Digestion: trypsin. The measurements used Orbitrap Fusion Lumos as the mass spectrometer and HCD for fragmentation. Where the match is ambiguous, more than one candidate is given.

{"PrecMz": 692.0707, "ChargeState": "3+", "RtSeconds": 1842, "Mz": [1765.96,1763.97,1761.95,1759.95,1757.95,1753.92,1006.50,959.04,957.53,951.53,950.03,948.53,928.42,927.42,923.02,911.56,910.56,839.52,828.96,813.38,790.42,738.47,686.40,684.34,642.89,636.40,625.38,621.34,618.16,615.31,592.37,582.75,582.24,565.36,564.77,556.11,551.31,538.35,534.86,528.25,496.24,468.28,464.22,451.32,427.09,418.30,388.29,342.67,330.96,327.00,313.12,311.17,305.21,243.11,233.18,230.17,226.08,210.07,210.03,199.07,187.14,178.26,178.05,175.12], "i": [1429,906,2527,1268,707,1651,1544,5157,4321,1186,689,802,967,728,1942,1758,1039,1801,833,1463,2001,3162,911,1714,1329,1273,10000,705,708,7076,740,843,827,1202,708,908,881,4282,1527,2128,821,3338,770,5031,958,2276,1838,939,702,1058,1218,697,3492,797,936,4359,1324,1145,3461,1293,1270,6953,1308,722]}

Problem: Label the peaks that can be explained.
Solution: 451.32 -> y1; 305.21 -> intact tag; 418.30 -> b1; 790.42 -> b4; 1006.50 -> b6; 534.86 -> y4²⁺; 642.89 -> y6²⁺; 636.40 -> y3; 565.36 -> y2; 686.40 -> precursor-NH3³⁺; 828.96 -> y9²⁺; 592.37 -> y5²⁺

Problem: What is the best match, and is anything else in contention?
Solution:
1) [+304.2071]-LQEDTDK[+304.2071]ANK[+304.2071] (99%)

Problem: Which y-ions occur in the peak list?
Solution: y1, y2, y3, y4, y5, y6 and y9.

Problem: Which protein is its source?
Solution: Nucleoprotein TPR (Tpr, F6ZDS4), residues 542 to 551.

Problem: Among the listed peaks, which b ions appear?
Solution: b1, b4 and b6.

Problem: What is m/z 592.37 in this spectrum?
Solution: Ion: y5²⁺. m/z: 592.37. Corresponds to the last 5 residues (DKANK), charge 2+.